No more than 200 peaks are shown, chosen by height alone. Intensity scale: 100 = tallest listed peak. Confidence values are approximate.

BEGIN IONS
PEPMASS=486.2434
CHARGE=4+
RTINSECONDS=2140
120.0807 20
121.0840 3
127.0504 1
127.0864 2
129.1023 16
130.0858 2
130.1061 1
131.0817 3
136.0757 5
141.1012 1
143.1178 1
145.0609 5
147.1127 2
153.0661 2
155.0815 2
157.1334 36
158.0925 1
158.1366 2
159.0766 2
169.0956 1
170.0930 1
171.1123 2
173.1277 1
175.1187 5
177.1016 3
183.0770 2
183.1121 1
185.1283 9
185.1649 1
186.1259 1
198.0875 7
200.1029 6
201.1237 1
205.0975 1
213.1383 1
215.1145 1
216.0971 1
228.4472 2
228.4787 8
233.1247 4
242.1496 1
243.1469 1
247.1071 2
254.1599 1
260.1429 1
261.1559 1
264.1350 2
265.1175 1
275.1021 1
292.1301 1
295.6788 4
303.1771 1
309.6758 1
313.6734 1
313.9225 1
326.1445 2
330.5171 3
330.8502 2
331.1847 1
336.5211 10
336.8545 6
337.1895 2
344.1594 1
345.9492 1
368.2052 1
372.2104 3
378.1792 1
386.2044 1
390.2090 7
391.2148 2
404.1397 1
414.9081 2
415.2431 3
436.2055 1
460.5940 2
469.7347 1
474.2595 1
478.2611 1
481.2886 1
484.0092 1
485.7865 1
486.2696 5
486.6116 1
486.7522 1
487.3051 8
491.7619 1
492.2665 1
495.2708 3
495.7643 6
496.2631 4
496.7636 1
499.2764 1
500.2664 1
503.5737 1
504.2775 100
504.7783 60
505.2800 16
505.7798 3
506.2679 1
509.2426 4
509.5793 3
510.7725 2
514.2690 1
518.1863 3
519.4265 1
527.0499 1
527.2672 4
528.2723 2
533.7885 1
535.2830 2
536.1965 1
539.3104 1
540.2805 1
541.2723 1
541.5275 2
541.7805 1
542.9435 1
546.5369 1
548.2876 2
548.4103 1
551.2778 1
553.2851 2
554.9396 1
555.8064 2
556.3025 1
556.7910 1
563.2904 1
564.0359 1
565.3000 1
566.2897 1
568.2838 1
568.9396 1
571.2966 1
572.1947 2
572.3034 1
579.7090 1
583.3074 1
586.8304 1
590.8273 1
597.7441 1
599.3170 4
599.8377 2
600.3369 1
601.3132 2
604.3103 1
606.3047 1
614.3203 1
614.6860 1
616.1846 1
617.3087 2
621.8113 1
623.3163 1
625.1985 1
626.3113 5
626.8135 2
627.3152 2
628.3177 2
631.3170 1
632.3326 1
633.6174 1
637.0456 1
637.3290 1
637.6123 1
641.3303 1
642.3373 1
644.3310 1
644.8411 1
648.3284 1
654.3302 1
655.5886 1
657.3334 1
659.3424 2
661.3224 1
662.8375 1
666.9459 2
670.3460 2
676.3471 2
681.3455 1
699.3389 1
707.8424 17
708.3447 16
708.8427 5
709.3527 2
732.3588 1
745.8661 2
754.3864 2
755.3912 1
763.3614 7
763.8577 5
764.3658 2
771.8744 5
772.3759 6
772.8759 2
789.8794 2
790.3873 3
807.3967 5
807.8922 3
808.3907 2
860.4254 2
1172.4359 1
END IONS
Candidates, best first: {"ALGSAQYEDPRNLHSAGR": "99%"}
Chemical formula: C81H128N28O28
Mass error: -0.4 ppm
Explained intensity: 61%
Cleavages seen: 11 of 17
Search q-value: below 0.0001
Protein: Death-inducer obliterator 1 (DIDO1, Q9BTC0)
Position in protein: 1694-1711
Organism: Homo sapiens
Measured neutral mass: 1940.944 Da
Order not shown by the fragments: A1-L2, E8-D9, P10-L13, A16-G17
Fragment annotation: int(GS-H2O) (127.05), int(SA-CO) (131.08), imm(Y) (136.08), int(LG-CO) (143.12), int(GS) (145.06), a(2) (157.13), y(1)-NH3 (158.09), a(2) isotope (158.14), int(SA) (159.08), int(LG) (171.11), y(1) (175.12), b(2) (185.13), int(GSA-H2O) (198.09), int(AQ) (200.10), y(2)-NH3 (215.11), int(GSA) (216.10), b(3) (242.15), int(PR) (254.16), y(5)^2 (264.14), int(QY) (292.13), y(3) (303.18), y(9)^3 (336.52), y(9)^3 isotope (336.85), y(9)^3 2nd isotope (337.19), int(PRN) (368.21), y(4) (390.21), y(4) isotope (391.21), int(PRNL) (481.29), y(9)-H2O^2 (495.27), y(9)-NH3^2 (495.76), y(9)-NH3^2 isotope (496.26), y(9)-NH3^2 2nd isotope (496.76), y(9)^2 (504.28), y(9)^2 isotope (504.78), y(9)^2 2nd isotope (505.28), y(9)^2 3rd isotope (505.78), y(5) (527.27), y(5) isotope (528.27), int(QYED) (536.20), y(11)-H2O^2 (617.31), y(11)^2 (626.31), y(11)^2 isotope (626.81), y(11)^2 2nd isotope (627.32), b(13)-H2O^2 (699.34), y(12)^2 (707.84), y(12)^2 isotope (708.34), y(12)^2 2nd isotope (708.84), y(13)-NH3^2 (763.36), y(13)-NH3^2 isotope (763.86), y(13)-NH3^2 2nd isotope (764.37), y(13)^2 (771.87), y(13)^2 isotope (772.38), y(13)^2 2nd isotope (772.88), y(14)^2 (807.40), y(14)^2 isotope (807.89), y(14)^2 2nd isotope (808.39)

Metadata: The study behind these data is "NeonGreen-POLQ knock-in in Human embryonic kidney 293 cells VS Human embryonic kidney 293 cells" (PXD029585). Sampled organism(s): Homo sapiens. Sample details: strain: HEK-293T; material: nuclear extract; extract: mNeonGreen-Trap immunoprecipitation. Digested with trypsin. Instrument: Orbitrap Exploris 480; fragmentation: HCD.